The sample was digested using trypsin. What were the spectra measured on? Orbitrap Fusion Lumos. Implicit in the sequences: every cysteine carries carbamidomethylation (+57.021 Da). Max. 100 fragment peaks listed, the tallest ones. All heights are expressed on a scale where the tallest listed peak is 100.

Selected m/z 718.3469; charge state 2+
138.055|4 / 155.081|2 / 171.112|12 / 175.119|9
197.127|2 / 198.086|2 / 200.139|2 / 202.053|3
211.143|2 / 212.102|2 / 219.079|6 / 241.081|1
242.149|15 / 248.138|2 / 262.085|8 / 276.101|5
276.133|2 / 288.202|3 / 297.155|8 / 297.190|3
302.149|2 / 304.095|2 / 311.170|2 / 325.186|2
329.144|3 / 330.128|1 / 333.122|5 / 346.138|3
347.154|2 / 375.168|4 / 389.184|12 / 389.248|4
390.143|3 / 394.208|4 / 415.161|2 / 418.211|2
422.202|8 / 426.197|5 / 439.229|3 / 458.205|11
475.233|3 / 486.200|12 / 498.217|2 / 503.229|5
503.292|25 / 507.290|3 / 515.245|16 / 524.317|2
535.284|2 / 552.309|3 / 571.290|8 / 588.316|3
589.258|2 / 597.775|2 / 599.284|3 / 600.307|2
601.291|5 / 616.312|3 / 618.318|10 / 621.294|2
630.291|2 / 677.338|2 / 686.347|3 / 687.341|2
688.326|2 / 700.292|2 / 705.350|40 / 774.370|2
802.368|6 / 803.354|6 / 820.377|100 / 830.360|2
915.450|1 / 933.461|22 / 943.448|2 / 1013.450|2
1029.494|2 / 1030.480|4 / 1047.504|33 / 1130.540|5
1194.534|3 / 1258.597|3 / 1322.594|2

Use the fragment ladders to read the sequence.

For precursor m/z 718.3469 and charge 2+: neutral mass 1434.679 Da.

For the y series, read from the C-terminus and start from water plus a proton (19.018):
y1 175.119: +156.101 = R
y2 288.202: +113.083 = L/I
y3 389.248: +101.046 = T
y4 503.292: +114.044 = N
y5 618.318: +115.026 = D
y6 705.350: +87.032 = S
y7 820.377: +115.027 = D
y8 933.461: +113.084 = L/I
y9 1047.504: +114.043 = N
y10 1194.534: +147.030 = M(+15.99)
y? 1322.594: +128.060 = a gap that may be Q, or A + G (this step gives no order)
Gap from the last y ion to MH+: 113.09 = L/I

b ions: N-terminus first, starting mass one proton (1.007):
b2 171.112: +170.105 = a gap that may be A + V, or G + L/I (this step gives no order)
b3 242.149: +71.037 = A
b4 389.184: +147.035 = M(+15.99)
b5 503.229: +114.045 = N
b6 616.312: +113.083 = L/I

Joining the ladders at b 171.112 and y 1322.594: 57.01 = G

The peptide in the match is LGAM(ox)NIDSDNTLR, at 1434.677 Da by calculation. The masses do not tell L from I, so that choice is not read from the ladders.

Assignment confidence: 99%
Assigned peaks:
175.119 y1
288.202 y2
389.248 y3
503.292 y4
618.318 y5
705.350 y6
820.377 y7
933.461 y8
1047.504 y9
1194.534 y10
597.775 y10^2
1322.594 y12
171.112 b2
242.149 b3
389.184 b4
503.229 b5
616.312 b6
600.307 y5-H2O
601.291 y5-NH3
687.341 y6-H2O
688.326 y6-NH3
802.368 y7-H2O
803.354 y7-NH3
915.450 y8-H2O
1029.494 y9-H2O
1030.480 y9-NH3
515.245 y9-H2O^2
1130.540 y10-CH4SO
589.258 y10-NH3^2
1258.597 y12-CH4SO
325.186 b4-CH4SO
439.229 b5-CH4SO
486.200 b5-NH3
552.309 b6-CH4SO
599.284 b6-NH3
475.233 a5
588.316 a6
686.347 p-CH4SO^2
219.079 int(AM(ox))
262.085 int(M(ox)N)
276.101 int(GAM(ox))
333.122 int(AM(ox)N)
375.168 int(M(ox)NI)
390.143 int(GAM(ox)N)